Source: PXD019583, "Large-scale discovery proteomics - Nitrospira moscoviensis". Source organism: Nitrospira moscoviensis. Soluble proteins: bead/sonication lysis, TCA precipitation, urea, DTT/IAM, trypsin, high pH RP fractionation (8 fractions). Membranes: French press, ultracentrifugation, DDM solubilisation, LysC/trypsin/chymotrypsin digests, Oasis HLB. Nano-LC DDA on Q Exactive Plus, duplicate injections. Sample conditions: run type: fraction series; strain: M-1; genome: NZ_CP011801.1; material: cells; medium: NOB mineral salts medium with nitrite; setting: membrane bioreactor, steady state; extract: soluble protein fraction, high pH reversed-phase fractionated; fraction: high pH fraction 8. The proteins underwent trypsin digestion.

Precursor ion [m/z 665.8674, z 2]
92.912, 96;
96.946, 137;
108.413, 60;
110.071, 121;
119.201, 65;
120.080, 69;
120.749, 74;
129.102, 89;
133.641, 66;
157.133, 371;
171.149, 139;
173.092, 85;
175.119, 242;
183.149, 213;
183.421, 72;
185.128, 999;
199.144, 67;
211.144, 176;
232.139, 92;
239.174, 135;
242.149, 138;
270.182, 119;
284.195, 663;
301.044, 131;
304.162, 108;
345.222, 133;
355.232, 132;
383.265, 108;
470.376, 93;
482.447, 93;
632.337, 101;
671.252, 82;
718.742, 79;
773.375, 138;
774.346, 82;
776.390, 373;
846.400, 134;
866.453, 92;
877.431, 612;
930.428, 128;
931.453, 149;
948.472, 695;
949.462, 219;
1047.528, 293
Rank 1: ALVVATGSGTELGR, 0.99
Mods: none | Molecular formula: C56H99N17O20 | Error: -3.7 ppm | Matched intensity: 63% | Backbone bonds with an ion: 9 of 13 | Protein match: Calcium-transporting ATPase (yloB, A0A0K2GI47) | Taxon: Nitrospira moscoviensis | Neutral mass: 1329.720 Da | Residues whose order the peaks leave open: A1-L2, G7-S8, G9-E11
Peak identities: 157.133 = a2, 171.149 = int VV-CO, 173.092 = int AT, 175.119 = y1, 185.128 = b2, 199.144 = int VV, 232.139 = y2, 270.182 = int VVA, 284.195 = b3, 345.222 = y3, 383.265 = b4, 632.337 = y6, 776.390 = y8, 877.431 = y9, 931.453 = y10-NH3, 948.472 = y10, 1047.528 = y11